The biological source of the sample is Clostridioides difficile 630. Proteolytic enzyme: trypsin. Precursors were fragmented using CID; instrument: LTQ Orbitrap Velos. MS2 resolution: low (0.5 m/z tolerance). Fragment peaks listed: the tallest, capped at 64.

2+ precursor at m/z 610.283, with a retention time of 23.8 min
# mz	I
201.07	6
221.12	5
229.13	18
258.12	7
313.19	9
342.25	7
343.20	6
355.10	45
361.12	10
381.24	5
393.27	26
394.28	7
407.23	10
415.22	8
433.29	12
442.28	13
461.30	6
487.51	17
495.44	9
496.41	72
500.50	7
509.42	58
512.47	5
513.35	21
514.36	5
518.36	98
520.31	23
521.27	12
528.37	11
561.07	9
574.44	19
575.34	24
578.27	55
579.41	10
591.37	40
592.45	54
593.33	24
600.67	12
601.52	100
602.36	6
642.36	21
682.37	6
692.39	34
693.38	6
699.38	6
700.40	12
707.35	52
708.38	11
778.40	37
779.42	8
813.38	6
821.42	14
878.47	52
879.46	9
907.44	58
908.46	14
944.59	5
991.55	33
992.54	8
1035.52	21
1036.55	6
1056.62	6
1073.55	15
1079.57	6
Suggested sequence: ALQEAEGNMEK
Posterior probability: 99%
Modifications: none | Elemental formula: C49H82N14O20S | Intensity explained: 46% | Order taken from the database: A1-L2
Fragment matches: 407.23 is y3, 521.27 is y4, 578.27 is y5, 707.35 is y6, 778.40 is y7, 907.44 is y8, 1035.52 is y9, 518.36 is y9 2+, 313.19 is b3, 442.28 is b4, 513.35 is b5, 642.36 is b6, 699.38 is b7, 813.38 is b8, 944.59 is b9, 1073.55 is b10, 258.12 is y2-H2O, 682.37 is b7-NH3, 1056.62 is b10-NH3, 601.52 is prec-H2O 2+, 514.36 is b5 isotope, 579.41 is y5 isotope, 708.38 is y6 isotope, 779.42 is y7 isotope, 908.46 is y8 isotope, 1036.55 is y9 isotope